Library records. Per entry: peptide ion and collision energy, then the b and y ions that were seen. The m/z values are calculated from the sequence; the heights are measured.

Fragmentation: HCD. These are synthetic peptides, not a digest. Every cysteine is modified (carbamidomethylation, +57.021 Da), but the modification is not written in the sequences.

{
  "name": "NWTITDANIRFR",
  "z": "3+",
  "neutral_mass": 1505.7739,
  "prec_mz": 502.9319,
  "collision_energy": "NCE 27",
  "peaks": [[175.12, 0.01, "y1"], [301.13, 0.10, "b2"], [322.19, 0.01, "y2"], [388.73, 0.10, "y6^2"], [402.18, 0.02, "b3"], [446.24, 0.03, "y7^2"], [496.77, 0.18, "y8^2"], [553.31, 0.29, "y9^2"], [603.83, 1.00, "y10^2"], [696.87, 0.03, "y11^2"], [776.45, 0.01, "y6"], [891.48, 0.01, "y7"], [992.53, 0.01, "y8"]]
}

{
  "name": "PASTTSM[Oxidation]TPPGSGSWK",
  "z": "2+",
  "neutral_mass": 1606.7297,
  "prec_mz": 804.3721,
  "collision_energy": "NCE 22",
  "peaks": [[147.11, 0.04, "y1"], [169.10, 0.04, "b2"], [256.13, 0.11, "b3"], [333.19, 0.04, "y2"], [357.18, 0.06, "b4"], [458.22, 0.12, "b5"], [477.25, 0.10, "y4"], [564.28, 0.03, "y5"], [692.29, 0.14, "b7"], [718.35, 0.12, "y7"], [720.33, 0.21, "y14^2"], [755.85, 0.03, "y15^2"], [793.34, 0.53, "b8"], [815.40, 1.00, "y8"], [916.45, 0.31, "y9"], [1063.49, 0.09, "y10"], [1131.50, 0.05, "b12"], [1150.52, 0.23, "y11"], [1251.57, 0.06, "y12"], [1352.62, 0.04, "y13"], [1439.65, 0.04, "y14"]]
}

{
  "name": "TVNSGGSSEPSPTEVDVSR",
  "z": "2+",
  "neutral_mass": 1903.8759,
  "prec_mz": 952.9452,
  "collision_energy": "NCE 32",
  "peaks": [[175.12, 0.02, "y1"], [201.12, 0.08, "b2"], [262.15, 0.05, "y2"], [315.17, 0.05, "b3"], [361.22, 0.11, "y3"], [402.20, 0.03, "b4"], [459.22, 0.01, "b5"], [476.25, 0.09, "y4"], [516.24, 0.01, "b6"], [543.77, 0.03, "y10^2"], [575.31, 0.06, "y5"], [603.27, 0.01, "b7"], [704.36, 0.03, "y6"], [805.41, 0.02, "y7"], [819.35, 0.02, "b9"], [902.46, 0.18, "y8"], [989.49, 0.05, "y9"], [1003.43, 0.01, "b11"], [1086.54, 1.00, "y10"], [1215.59, 0.10, "y11"], [1302.62, 0.14, "y12"], [1389.65, 0.07, "y13"], [1446.67, 0.08, "y14"], [1503.69, 0.10, "y15"], [1590.72, 0.07, "y16"], [1704.77, 0.03, "y17"]]
}